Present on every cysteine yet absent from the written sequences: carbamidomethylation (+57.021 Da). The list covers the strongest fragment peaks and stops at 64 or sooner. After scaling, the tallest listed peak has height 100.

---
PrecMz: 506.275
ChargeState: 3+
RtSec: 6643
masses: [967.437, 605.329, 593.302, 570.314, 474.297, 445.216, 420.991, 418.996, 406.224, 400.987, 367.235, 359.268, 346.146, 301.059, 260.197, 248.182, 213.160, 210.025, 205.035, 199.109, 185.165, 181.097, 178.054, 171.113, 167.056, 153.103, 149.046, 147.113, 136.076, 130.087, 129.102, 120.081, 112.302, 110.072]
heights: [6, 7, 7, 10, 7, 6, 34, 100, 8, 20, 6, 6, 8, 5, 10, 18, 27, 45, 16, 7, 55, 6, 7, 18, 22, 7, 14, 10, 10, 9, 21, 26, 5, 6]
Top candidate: VLTPPM[Oxidation]GTVMDVLK, moderate or VLTPPMGTVM[Oxidation]DVLK, very weak
Localization is not certain.
Organism: Homo sapiens | Precursor neutral mass: 1515.803 Da
What each peak is (top candidate): y1 = 147.113, y2 = 260.197, y3 = 359.268, y4 = 474.297, y5 = 605.329, b2 = 213.160, y1-H2O = 129.102, y1-NH3 = 130.087, y11-H2O^2+ = 593.302, a2 = 185.165, int. VMD = 346.146

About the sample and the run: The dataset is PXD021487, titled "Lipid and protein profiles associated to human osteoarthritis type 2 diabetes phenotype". The sample derives from Homo sapiens. Sample conditions: material: cartilage; clinical group: osteoarthritis. Cleavage enzyme: trypsin. Precursors were fragmented using HCD; instrument: Q Exactive.